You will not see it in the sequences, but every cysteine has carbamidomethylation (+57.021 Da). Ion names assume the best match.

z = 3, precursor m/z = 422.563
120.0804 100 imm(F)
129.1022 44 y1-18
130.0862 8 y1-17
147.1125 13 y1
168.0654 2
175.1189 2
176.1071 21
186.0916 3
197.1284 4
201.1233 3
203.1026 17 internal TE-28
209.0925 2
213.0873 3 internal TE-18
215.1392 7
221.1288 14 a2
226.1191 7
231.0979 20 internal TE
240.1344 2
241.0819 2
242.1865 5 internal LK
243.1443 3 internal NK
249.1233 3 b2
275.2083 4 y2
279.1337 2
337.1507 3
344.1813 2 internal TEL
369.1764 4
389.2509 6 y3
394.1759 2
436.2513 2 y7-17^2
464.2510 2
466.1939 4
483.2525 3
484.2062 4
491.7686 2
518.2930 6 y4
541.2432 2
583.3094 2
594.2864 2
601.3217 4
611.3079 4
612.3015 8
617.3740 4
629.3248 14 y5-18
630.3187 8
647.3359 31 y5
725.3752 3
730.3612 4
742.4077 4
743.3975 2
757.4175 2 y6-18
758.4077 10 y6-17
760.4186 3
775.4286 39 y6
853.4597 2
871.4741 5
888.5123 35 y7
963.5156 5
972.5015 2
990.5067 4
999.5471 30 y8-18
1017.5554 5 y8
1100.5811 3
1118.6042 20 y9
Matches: {"FTELKEENKK": "99%"}
Elemental formula: C56H92N14O19 | Share of listed intensity explained: 74% | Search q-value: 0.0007 | Measured neutral mass: 1264.667 Da | Order not fixed by the main ion series: none

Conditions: Recorded for this sample: organism: Cuerna striata; material: spermatostyles (pooled from several males); extract: SDS-PAGE gel slice, in-gel tryptic digest; fraction: gel slice 3. For digestion, trypsin was used. Data acquired on Orbitrap Fusion Lumos.